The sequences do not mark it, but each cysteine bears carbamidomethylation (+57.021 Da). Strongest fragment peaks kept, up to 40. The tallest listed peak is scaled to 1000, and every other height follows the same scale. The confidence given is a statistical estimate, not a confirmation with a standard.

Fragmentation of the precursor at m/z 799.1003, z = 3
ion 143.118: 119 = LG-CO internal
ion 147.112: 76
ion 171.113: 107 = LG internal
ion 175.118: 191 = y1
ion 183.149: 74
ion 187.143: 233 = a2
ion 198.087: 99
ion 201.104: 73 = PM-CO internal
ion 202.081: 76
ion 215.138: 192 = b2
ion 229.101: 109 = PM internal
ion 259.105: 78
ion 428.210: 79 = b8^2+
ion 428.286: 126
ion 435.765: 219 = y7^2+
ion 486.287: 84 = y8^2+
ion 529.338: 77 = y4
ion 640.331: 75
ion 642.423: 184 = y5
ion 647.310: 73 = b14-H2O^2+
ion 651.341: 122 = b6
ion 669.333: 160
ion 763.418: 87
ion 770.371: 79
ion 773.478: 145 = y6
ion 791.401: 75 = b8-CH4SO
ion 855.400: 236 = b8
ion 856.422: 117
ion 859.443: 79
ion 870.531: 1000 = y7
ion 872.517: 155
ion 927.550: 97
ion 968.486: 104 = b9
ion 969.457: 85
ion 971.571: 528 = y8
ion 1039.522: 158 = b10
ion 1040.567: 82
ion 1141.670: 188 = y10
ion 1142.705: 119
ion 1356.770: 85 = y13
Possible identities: {"TLADHLGM(+15.99)IAGGTGITPMLQLIR": "99%"}
Theoretical neutral mass: 2394.2763 Da; Precursor mass error: +1.1 ppm; Intensity explained: 72%; Cleavages seen: 12 of 22; Protein: NADH-cytochrome b5 reductase 2 (CYB5R2, Q6BCY4); Order not shown by the fragments: T1-L2, A3-L6, G7-M8, G11-T13, G14-I15, Q20-I22

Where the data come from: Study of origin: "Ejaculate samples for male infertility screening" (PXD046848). The sample was obtained from Homo sapiens. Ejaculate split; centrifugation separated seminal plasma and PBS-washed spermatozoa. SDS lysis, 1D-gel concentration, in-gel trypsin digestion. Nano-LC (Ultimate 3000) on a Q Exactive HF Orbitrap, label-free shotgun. Sample details: material: spermatozoa; clinical group: healthy normozoospermic fertile. Digestion was done with trypsin. For these measurements the instrument was Q Exactive HF.